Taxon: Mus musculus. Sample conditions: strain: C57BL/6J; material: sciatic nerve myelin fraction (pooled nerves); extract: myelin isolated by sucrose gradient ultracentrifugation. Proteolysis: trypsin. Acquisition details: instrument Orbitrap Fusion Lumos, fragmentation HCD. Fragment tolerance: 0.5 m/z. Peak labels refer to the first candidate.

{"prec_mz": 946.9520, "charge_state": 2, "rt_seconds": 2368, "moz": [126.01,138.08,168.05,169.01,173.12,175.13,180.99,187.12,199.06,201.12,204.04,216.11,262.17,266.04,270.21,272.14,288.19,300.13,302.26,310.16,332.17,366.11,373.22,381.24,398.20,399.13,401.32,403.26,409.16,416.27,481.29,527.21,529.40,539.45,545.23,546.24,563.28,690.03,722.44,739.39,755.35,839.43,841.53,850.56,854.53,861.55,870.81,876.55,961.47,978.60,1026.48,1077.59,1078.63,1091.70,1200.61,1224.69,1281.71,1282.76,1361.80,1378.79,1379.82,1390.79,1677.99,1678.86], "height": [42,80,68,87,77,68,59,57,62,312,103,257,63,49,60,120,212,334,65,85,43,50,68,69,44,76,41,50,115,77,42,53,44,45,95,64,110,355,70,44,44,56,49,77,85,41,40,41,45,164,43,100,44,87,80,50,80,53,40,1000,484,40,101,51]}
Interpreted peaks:
175.13,y1+
199.06,b2-NH3+
216.11,b2+
270.21,y2-H2O+
288.19,y2+
398.20,b4-H2O+
399.13,b4-NH3+
403.26,y3+
416.27,b4+
539.45,y9++
690.03,y12++
722.44,y6+
739.39,y13++
839.43,y15++
850.56,y7+
961.47,y8-NH3+
978.60,y8+
1026.48,b10-NH3+
1077.59,y9+
1078.63,y9+ isotope
1200.61,a12+
1224.69,y10+
1281.71,y11+
1282.76,y11+ isotope
1361.80,y12-NH3+
1378.79,y12+
1379.82,y12+ isotope
1677.99,y15+
1678.86,y15+ isotope
Proposed peptide: SQPCVPGFVQQGFDDLR
Posterior probability: 0.99
Could also be: none
Calculated mass: 1891.8887 Da | Error: +0.4 ppm | Intensity explained: 58% | Backbone bonds with an ion: 12 of 16 | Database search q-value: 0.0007 | Measured neutral mass: 1891.889 Da